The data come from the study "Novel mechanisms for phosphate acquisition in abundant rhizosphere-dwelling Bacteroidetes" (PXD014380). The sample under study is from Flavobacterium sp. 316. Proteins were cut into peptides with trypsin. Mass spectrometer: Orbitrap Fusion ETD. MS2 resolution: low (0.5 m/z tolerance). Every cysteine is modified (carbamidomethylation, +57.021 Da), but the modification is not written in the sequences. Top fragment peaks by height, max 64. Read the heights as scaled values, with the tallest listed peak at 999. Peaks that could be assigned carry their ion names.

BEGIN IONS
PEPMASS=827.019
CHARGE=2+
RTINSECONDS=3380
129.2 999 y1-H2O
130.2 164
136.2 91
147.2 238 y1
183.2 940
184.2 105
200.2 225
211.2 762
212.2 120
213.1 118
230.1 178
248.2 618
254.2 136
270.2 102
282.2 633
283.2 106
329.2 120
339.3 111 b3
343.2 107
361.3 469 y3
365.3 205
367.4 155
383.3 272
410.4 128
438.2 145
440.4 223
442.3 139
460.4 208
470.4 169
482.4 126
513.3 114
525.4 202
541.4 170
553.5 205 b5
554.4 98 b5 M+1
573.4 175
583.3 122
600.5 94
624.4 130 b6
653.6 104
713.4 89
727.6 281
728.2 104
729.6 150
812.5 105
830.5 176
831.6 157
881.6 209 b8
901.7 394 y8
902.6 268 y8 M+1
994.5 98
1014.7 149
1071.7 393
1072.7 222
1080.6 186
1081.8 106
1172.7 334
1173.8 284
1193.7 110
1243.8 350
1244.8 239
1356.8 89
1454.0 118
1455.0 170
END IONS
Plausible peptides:
1. KLPITAQEALVKTIK: 85%
2. other: 15%
Elemental formula: C76H137N19O21
Share of listed intensity explained: 22%
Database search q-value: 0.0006
Precursor neutral mass: 1652.023 Da
Residues the ladder does not order: K1-P3, I4-T5, A9-K12, T13-I14